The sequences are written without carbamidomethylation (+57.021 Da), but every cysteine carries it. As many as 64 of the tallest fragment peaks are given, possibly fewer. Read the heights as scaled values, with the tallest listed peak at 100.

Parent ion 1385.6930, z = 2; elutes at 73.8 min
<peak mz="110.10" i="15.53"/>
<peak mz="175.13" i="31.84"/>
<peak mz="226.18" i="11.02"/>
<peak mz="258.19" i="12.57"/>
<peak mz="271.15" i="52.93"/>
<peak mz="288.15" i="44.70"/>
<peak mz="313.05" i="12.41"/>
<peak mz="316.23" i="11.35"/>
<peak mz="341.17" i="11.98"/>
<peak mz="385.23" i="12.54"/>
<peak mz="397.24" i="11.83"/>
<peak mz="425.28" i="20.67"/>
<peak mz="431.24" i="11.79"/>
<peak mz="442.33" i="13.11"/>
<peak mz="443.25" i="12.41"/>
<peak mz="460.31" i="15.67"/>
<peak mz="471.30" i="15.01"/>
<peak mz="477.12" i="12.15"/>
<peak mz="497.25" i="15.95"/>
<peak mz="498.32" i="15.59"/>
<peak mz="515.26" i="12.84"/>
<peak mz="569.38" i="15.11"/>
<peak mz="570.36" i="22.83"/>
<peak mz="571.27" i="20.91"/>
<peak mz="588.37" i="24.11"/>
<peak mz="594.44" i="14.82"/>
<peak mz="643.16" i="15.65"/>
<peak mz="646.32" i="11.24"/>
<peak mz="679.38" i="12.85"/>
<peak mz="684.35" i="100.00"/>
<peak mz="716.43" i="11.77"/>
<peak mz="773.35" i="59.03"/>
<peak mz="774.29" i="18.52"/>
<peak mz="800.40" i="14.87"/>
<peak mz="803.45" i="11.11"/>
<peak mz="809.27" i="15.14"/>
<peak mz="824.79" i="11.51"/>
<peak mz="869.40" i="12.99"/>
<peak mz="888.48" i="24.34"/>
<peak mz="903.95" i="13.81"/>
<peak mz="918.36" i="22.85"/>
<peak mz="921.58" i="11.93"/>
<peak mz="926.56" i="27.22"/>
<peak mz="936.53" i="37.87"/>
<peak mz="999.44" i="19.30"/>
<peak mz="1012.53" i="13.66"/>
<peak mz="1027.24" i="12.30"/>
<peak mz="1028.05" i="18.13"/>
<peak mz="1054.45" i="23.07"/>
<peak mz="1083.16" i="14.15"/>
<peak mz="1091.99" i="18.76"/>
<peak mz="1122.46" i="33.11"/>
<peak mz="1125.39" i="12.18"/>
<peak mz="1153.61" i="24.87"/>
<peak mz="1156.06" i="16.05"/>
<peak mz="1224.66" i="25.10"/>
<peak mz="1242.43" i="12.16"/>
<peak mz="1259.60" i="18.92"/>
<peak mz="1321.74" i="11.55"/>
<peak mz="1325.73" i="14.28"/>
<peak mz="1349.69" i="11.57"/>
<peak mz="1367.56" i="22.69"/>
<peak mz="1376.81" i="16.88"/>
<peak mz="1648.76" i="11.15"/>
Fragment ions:
110.10 → immonium H
258.19 → y2-H2O
271.15 → b2-NH3
288.15 → b2
385.23 → b3
442.33 → y4-H2O
460.31 → y4
569.38 → b5
570.36 → y5-H2O
588.37 → y5
684.35 → b6
716.43 → y6
773.35 → y7
774.29 → y7 iso1
926.56 → b8
936.53 → y8
999.44 → b17^2
1028.05 → b18^2
1054.45 → b9
1091.99 → b19^2
1122.46 → y9
1153.61 → b10
1156.06 → b20^2
1224.66 → b11
1259.60 → y10
1325.73 → b12
1376.81 → precursor-H2O^2
1648.76 → b15
Proposed peptide: MRPALDIEQVATGEHWYGQQALEK, 0.90
Precursor error: +6.1 ppm
Matched intensity: 58%
Cleavages seen: 16 of 23

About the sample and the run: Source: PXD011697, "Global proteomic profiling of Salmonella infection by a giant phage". The analysed material came from Salmonella phage SPN3US. Recorded for this sample: material: cells; medium: M9CA medium with glucose. The sample was digested using trypsin. MS used: Orbitrap Fusion Lumos. MS2 resolution: low (0.5 m/z tolerance).